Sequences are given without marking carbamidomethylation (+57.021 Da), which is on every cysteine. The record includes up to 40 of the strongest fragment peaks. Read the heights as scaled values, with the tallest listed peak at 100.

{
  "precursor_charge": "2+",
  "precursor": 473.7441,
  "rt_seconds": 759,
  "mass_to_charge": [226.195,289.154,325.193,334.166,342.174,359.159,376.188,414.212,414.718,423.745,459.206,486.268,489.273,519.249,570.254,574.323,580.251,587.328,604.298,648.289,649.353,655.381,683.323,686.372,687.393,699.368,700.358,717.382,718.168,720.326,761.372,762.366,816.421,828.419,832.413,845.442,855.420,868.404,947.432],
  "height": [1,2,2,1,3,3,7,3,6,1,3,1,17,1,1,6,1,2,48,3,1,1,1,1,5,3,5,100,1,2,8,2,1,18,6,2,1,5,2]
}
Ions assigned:
- y_3 +SNR, 376.188
- y_4 +L, 489.273
- y_5 +D, 604.298
- y_6 +I, 717.382
- y_7 +Q, 845.442
- y_6-18, 699.368
- y_6-17, 700.358
- y_7-17, 828.419
Plausible peptides:
- TQIDLSNR	high
Chemical formula: C38H67N13O15
Mass error: -15.1 ppm
Explained intensity: 72%
Protein: Eukaryotic translation initiation factor 3 subunit F (PDIGIT_LOCUS11148, A0A9W4UKT9)
Protein positions: 339-346
Observed mass: 945.474 Da
Residues the ladder does not order: S6-R8

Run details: Species of origin: Periconia digitata. Recorded for this sample: strain: Y3 (CNCM I-4278); material: mycelium. The proteins were cleaved with trypsin. The experiment used timsTOF Pro as its mass spectrometer.